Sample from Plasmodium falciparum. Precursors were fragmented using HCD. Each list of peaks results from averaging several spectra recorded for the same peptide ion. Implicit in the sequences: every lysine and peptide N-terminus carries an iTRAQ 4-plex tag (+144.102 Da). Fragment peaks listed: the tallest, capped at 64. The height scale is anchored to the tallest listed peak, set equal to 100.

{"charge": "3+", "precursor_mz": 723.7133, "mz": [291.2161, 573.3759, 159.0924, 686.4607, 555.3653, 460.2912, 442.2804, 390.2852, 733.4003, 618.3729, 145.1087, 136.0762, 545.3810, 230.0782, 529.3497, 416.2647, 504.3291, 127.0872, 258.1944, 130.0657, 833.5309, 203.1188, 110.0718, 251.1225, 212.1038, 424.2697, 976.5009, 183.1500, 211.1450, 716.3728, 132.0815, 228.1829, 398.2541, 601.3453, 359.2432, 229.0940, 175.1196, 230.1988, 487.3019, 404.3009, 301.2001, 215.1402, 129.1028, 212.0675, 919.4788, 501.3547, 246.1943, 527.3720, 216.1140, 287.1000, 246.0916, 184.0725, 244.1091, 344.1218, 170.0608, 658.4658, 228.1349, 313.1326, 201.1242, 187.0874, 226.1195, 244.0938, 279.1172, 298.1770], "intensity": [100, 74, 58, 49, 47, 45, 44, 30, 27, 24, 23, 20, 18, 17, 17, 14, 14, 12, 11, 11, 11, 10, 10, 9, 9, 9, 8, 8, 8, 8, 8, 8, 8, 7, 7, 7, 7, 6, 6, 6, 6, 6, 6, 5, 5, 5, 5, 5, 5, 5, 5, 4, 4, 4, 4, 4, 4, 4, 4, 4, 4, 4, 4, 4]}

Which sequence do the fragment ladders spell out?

The 3+ precursor ion, m/z 723.7133, has neutral mass 2168.118 Da.

y series, C-terminal end first, starting from the mass of water plus a proton (19.018):
y1 291.2161: +272.1983 = K(+144.10)
y2 390.2852: +99.0691 = V
y3 504.3291: +114.0439 = N
y4 618.3729: +114.0438 = N
y5 733.4003: +115.0274 = D
y6 919.4788: +186.0785 = W
y7 976.5009: +57.0221 = G
From the end of the y ladder to the whole peptide (MH+): 1192.62 = residues not identified by this step

Stepping through the b ions from the N-terminus, beginning from a proton (1.007):
b1 258.1944: +257.1871 = L/I with the terminal +144.10
b2 359.2432: +101.0488 = T
b3 460.2912: +101.0480 = T
b4 573.3759: +113.0847 = L/I
b5 686.4607: +113.0848 = L/I
b6 833.5309: +147.0702 = F

From b 833.5309, y 976.5009 and the neutral mass: 360.10 = residues not identified by this step

These singly charged ions give only part of the sequence: LTTLLF[360.10 Da]GWDNNVK. Leu and Ile weigh the same, so both are written L.

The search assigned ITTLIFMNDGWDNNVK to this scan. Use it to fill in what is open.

360.10: MND, 360.110 by calculation
Peptide mass: 2168.118 Da (calculated).

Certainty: very high, 99%
Fragment ions: 145.1087 intact tag, 159.0924 immonium W, 215.1402 int. TL, 216.1140 int. GW-CO, 229.0940 int. NN, 230.0782 int. ND, 230.1988 a1, 244.1091 int. GW, 246.0916 int. MN, 251.1225 int. FM-CO, 258.1944 b1, 279.1172 int. FM, 287.1000 int. NDG, 291.2161 y1, 344.1218 int. DNN, 359.2432 b2, 390.2852 y2, 442.2804 b3-H2O, 460.2912 b3, 487.3019 y3-NH3, 504.3291 y3, 545.3810 a4, 555.3653 b4-H2O, 573.3759 b4, 601.3453 y4-NH3, 618.3729 y4, 658.4658 a5, 686.4607 b5, 716.3728 y5-NH3, 733.4003 y5, 833.5309 b6, 919.4788 y6, 976.5009 y7